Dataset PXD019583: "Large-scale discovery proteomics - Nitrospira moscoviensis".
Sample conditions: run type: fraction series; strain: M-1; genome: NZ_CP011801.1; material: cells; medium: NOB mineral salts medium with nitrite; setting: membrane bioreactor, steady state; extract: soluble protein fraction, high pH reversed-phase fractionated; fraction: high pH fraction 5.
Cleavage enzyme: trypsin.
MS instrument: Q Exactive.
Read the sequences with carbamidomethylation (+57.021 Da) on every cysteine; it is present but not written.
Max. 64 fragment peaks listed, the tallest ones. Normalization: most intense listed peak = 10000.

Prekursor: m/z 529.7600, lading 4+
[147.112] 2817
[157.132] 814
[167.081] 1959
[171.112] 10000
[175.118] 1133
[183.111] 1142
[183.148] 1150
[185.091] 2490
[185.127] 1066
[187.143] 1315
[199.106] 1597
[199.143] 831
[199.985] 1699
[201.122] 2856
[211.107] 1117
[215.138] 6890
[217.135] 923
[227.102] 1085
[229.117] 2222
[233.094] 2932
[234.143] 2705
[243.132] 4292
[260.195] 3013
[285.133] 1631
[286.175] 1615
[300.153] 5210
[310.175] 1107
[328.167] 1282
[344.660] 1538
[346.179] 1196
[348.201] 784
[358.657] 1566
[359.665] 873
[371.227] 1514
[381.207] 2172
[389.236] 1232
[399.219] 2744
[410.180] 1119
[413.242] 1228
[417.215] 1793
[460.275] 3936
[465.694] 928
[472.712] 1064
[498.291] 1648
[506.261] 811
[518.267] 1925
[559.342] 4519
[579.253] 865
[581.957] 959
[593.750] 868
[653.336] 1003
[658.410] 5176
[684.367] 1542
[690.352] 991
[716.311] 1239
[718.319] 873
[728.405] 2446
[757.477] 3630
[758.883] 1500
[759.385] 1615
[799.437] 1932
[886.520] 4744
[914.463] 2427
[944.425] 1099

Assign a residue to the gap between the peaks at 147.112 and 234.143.
The residue mass of serine (S) is 87.032, which matches the gap of 87.031.

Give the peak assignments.
* 147.112 = y1
* 234.143 = y2
* 381.207 = y3
* 518.267 = y4
* 728.405 = y6
* 799.437 = y7
* 914.463 = y8
* 690.352 = y13^2
* 758.883 = y14^2
* 506.261 = y14^3
* 243.132 = b2
* 653.336 = y12-17^2
* 215.138 = a2
* 346.179 = a3
* 348.201 = internal PIH
* 579.253 = internal PEHGGT
* 759.385 = y14^2 M+1

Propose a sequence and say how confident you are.
IEMPEHGGTHIDAPIHFSK (0.99)
Probable second peptide in the scan: AVEVVVAELK (2+), giving b2 171.112, y2 260.195, b3 300.153, y3 389.236, b4 399.219, y4 460.275, b5 498.291, y5 559.342, y6 658.410, y7 757.477, y8 886.520